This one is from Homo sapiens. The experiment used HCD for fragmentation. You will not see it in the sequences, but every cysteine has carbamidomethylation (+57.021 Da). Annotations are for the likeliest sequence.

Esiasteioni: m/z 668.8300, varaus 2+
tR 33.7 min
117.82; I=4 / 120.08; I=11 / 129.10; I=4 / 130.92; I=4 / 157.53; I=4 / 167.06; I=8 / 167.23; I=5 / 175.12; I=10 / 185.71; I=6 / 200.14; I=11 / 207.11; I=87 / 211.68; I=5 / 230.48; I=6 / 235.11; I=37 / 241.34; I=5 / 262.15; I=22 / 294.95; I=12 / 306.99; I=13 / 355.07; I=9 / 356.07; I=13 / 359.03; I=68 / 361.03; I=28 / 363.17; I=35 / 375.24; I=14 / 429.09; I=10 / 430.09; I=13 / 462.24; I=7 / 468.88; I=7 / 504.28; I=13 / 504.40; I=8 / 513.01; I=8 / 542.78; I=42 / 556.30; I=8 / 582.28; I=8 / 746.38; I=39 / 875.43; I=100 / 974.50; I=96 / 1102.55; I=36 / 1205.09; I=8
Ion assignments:
120.08 imm(F)
175.12 y1
207.11 a2
235.11 b2
262.15 y2
363.17 b3
375.24 y3
462.24 b4
504.28 y4
542.78 y9-H2O 2+
746.38 y6
875.43 y7
974.50 y8
1102.55 y9
Candidate sequences:
1) SFQVENQELSR (prob. 0.99)
Monoisotopic mass: 1335.6419 Da; Precursor mass error: +2.7 ppm; Protein match: G-protein coupled receptor family C group 5 member D (GPRC5D, Q9NZD1); Order not shown by the fragments: S1-F2, N6-Q7